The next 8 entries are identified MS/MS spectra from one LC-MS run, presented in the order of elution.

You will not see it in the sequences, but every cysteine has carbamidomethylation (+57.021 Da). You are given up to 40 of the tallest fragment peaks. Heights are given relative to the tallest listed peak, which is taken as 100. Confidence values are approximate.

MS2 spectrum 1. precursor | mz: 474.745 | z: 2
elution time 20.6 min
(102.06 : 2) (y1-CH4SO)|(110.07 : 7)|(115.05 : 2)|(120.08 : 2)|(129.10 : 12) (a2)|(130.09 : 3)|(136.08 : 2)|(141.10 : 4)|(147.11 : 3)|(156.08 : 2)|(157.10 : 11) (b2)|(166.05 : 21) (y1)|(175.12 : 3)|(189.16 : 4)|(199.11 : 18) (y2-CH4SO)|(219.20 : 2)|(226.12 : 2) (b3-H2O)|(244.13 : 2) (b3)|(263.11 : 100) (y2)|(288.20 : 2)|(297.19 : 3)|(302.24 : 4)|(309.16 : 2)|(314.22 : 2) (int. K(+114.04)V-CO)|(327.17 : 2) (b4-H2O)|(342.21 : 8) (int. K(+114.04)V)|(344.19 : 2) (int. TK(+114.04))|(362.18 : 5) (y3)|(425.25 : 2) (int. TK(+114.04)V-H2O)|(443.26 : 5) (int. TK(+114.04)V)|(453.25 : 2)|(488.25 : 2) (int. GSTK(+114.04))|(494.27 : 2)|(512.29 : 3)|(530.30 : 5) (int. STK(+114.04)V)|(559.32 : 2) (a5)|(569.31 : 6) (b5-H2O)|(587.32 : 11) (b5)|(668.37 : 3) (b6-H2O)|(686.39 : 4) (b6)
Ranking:
- VGSTK(+114.04)VPM(+15.99), 99%
Modifications: a diglycine remnant of ubiquitin on K5 and oxidation on M8 | Theoretical neutral mass: 947.4746 Da | Explained intensity: 82% | Bonds covered: 5 of 7 | Order not fixed by the main ion series: V1-G2, T4-K5

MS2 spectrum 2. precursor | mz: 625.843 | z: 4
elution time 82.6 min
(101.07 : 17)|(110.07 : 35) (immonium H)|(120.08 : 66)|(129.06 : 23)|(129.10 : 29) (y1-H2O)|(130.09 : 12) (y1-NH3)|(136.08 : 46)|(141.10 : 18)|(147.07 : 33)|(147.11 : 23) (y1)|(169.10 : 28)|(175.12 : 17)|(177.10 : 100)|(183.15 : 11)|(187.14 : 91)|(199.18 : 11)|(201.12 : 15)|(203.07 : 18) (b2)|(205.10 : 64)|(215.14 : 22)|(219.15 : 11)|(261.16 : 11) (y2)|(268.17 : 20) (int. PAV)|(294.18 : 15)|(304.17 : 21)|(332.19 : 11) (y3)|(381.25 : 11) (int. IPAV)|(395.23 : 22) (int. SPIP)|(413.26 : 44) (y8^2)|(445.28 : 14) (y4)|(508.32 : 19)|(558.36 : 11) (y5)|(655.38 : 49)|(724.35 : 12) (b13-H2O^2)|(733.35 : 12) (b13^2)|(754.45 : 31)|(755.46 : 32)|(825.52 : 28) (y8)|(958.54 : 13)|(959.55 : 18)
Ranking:
- SDLDSK(+114.04)VHLPN(+0.98)GSPIPAVLLANK, 90%
Modifications: a diglycine remnant of ubiquitin on K6 and deamidation on N11 | Theoretical neutral mass: 2499.3333 Da | Explained intensity: 29% | Bonds covered: 8 of 22 | Order not fixed by the main ion series: S1-D2, L3-S13, P14-I15, P16-V18

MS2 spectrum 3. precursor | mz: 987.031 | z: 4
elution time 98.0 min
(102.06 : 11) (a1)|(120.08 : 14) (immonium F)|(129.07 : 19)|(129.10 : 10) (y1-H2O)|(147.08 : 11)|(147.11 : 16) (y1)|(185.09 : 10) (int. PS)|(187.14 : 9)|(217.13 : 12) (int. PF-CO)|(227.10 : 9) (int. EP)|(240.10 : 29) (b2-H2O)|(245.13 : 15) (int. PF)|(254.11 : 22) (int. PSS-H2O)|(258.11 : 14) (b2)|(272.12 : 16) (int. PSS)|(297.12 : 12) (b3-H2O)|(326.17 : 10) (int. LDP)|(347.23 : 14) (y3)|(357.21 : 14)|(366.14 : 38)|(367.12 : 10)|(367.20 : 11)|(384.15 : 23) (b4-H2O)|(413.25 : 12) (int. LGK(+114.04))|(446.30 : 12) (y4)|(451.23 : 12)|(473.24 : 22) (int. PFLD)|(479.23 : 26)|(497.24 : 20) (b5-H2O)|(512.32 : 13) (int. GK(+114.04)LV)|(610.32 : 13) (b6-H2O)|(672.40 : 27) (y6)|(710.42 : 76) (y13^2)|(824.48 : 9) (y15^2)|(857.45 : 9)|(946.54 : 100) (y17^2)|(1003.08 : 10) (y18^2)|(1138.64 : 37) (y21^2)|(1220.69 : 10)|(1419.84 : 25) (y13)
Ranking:
- EQGSLLGK(+114.04)LVQN(+0.98)GTEPSSLPFLDPNARPLVPEVSIK, 85%
Modifications: a diglycine remnant of ubiquitin on K8 and deamidation on N12 | Theoretical neutral mass: 3944.0895 Da | Explained intensity: 78% | Bonds covered: 10 of 35 | Order not fixed by the main ion series: E1-Q2, G3-E15, P16-S18, P20-F21, L22-D23, P24-V30, P31-E32, S34-I35

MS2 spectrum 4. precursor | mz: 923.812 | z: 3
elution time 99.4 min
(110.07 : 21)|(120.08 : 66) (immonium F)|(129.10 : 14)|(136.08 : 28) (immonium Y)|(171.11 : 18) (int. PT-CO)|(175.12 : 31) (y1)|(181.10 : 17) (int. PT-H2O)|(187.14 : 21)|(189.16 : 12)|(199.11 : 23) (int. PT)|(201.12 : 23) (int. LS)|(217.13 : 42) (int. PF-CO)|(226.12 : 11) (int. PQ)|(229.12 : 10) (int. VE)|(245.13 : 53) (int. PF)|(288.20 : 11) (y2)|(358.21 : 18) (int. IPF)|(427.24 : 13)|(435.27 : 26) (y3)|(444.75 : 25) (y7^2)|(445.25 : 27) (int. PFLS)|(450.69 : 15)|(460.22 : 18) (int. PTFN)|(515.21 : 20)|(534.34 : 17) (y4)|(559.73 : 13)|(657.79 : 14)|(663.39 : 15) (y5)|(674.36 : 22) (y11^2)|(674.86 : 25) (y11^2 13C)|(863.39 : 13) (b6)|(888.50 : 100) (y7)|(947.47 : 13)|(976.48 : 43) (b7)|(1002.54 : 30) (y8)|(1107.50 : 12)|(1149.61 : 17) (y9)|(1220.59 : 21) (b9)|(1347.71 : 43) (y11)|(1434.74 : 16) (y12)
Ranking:
- K(+114.04)NYVEDIPFLSPTFNPQEVFIR as its M+2 isotope, 99%
Modifications: a diglycine remnant of ubiquitin on K1 | Theoretical neutral mass: 2766.4017 Da | Explained intensity: 83% | Bonds covered: 13 of 21 | Order not fixed by the main ion series: K1-D6, P8-F9, P12-T13, P16-Q17

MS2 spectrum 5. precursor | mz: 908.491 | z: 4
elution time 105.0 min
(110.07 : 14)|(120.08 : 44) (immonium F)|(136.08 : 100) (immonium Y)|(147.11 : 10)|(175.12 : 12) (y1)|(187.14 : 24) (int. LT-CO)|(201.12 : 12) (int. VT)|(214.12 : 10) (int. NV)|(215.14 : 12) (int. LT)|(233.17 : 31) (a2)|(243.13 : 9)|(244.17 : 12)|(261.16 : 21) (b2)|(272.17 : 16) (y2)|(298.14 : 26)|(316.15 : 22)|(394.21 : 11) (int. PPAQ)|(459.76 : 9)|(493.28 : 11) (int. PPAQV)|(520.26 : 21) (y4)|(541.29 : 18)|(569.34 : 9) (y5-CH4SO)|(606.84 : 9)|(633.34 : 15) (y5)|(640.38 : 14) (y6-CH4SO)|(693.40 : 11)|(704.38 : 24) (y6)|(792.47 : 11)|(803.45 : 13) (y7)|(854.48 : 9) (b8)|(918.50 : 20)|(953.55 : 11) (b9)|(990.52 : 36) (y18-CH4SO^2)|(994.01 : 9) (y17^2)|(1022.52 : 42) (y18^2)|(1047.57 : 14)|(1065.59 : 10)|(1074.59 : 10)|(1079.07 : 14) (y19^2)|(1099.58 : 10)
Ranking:
- FLPPAQVTVVGSYLLGTCIRPDINVDVALTM(+15.99)PR as its M+2 isotope, 90%
Modifications: oxidation on M31 | Theoretical neutral mass: 3627.9157 Da | Explained intensity: 71% | Bonds covered: 12 of 32 | Order not fixed by the main ion series: F1-L2, P3-T8, V10-L14, T17-D26, T30-M31

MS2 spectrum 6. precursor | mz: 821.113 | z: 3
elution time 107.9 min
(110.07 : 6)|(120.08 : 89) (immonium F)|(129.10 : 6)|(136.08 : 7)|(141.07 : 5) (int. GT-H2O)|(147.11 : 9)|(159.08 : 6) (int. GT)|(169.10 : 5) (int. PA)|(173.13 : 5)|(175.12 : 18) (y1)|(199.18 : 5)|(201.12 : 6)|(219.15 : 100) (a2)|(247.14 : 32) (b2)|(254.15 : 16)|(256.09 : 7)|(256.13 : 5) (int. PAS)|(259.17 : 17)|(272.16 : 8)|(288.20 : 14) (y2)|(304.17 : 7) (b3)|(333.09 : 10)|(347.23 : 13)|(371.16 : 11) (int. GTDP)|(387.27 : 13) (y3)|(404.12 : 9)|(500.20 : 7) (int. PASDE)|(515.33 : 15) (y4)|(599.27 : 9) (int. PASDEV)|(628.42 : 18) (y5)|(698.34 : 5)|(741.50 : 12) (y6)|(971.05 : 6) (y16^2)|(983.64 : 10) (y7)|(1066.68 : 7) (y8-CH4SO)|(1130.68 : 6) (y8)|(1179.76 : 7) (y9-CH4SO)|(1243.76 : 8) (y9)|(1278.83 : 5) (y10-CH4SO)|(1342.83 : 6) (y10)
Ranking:
- FVGTDPASDEVVLM(+15.99)K(+114.04)ILQVLR as its M+1 isotope, 99%
Modifications: oxidation on M14 and a diglycine remnant of ubiquitin on K15 | Theoretical neutral mass: 2459.3094 Da | Explained intensity: 77% | Bonds covered: 13 of 20 | Order not fixed by the main ion series: F1-V2, T4-D5, P6-V11

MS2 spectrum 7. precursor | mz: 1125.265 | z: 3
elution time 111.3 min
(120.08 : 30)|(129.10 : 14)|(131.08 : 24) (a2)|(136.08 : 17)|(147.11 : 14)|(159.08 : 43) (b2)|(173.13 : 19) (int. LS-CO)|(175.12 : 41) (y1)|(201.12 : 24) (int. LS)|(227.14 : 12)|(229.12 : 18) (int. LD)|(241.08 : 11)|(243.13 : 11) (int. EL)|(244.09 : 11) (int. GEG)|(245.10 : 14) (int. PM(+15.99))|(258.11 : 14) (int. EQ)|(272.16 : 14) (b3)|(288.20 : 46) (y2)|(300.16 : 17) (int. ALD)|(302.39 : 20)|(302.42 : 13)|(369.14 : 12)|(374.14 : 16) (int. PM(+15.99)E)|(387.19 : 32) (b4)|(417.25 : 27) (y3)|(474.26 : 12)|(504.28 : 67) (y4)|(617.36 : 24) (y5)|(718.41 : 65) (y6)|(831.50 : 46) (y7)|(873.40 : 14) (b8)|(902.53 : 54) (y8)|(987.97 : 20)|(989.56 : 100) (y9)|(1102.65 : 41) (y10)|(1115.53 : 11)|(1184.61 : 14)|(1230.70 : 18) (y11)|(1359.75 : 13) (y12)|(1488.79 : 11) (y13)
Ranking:
- SALDPM(+15.99)ELK(+114.04)GEGLVLSLEEQLSALTLSELR as its M+2 isotope, 98%
Modifications: oxidation on M6 and a diglycine remnant of ubiquitin on K9 | Theoretical neutral mass: 3370.7542 Da | Explained intensity: 80% | Bonds covered: 17 of 29 | Order not fixed by the main ion series: S1-A2, P5-L8, K9-L17

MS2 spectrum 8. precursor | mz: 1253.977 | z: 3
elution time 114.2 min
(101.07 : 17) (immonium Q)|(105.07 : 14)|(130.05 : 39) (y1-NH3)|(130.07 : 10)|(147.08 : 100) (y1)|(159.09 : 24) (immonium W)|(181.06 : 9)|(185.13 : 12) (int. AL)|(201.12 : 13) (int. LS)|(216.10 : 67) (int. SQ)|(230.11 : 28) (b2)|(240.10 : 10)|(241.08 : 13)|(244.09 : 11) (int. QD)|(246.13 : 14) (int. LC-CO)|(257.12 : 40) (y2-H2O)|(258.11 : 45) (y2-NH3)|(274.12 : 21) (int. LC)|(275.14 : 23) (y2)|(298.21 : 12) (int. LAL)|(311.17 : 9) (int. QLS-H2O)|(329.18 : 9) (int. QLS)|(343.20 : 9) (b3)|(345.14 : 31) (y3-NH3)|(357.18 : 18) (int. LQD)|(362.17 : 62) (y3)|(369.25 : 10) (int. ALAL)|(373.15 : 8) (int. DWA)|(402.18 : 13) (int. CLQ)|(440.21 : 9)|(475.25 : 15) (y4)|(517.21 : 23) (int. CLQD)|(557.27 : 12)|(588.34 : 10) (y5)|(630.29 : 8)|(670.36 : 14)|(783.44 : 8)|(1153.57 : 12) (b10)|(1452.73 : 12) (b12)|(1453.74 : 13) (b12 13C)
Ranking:
- TQLSEAVHWTWLCLQDITVAFLDWALALISQQ as its M+3 isotope, 85%
Modifications: only the fixed ones | Theoretical neutral mass: 3755.9022 Da | Explained intensity: 87% | Bonds covered: 9 of 31 | Order not fixed by the main ion series: T1-Q2, S4-T10, W11-L12, C13-A27

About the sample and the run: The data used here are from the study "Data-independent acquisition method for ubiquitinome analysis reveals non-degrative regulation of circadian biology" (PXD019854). This one is from Homo sapiens. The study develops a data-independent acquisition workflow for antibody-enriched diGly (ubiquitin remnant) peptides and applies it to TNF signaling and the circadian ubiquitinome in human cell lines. Recorded for this sample: strain: U2OS; material: cells; treatment: MG132 (proteasome inhibitor); dose: 10 µM; time: 4 h; medium: DMEM with 10% fetal bovine serum; extract: diGly (K-ε-GG) antibody enrichment; fraction: pool P2. Proteolytic enzyme: trypsin. These are HCD spectra acquired on Q Exactive.